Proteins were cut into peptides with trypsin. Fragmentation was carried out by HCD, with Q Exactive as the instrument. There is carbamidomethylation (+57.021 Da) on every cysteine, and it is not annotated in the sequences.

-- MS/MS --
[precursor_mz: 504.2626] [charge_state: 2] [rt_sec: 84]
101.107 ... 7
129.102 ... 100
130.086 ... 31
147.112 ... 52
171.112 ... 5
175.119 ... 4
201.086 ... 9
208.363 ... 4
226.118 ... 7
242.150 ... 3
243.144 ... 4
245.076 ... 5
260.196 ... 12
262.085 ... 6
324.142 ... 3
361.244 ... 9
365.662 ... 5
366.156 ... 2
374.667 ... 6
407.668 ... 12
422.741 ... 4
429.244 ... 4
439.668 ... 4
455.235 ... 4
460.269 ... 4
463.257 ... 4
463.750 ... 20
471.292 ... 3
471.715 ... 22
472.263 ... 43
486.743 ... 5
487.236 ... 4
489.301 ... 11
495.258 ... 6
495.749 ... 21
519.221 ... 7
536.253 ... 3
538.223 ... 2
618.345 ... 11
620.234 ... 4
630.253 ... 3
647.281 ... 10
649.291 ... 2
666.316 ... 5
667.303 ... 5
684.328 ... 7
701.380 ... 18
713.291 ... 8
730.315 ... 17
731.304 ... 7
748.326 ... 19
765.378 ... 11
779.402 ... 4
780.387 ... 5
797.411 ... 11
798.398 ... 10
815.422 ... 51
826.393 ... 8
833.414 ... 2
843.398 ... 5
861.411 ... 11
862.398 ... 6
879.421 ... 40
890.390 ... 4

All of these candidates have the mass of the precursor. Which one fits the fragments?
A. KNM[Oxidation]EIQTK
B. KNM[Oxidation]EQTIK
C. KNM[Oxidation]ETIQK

Choice B, KNM[Oxidation]EQTIK.

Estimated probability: 99%
Ions assigned: a1 at 101.107; y1-18 at 129.102; y1-17 at 130.086; y1 at 147.112; b2-17 at 226.118; b2 at 243.144; y2 at 260.196; int NM[Oxidation] at 262.085; b5^2+ at 324.142; y3 at 361.244; b6-18^2+ at 365.662; b6-17^2+ at 366.156; b6^2+ at 374.667; y4-18 at 471.292; parent-64^2+ at 472.263; y4 at 489.301; parent-18^2+ at 495.258; parent-17^2+ at 495.749; b4 at 519.221; y5 at 618.345; b5-17 at 630.253; b5 at 647.281; b6-64 at 684.328; y6-64 at 701.380; b6-18 at 730.315; b6-17 at 731.304; b6 at 748.326; y6 at 765.378; b7-64 at 797.411; y7-64 at 815.422; a7 at 833.414; b7-18 at 843.398; b7 at 861.411; y7-17 at 862.398; y7 at 879.421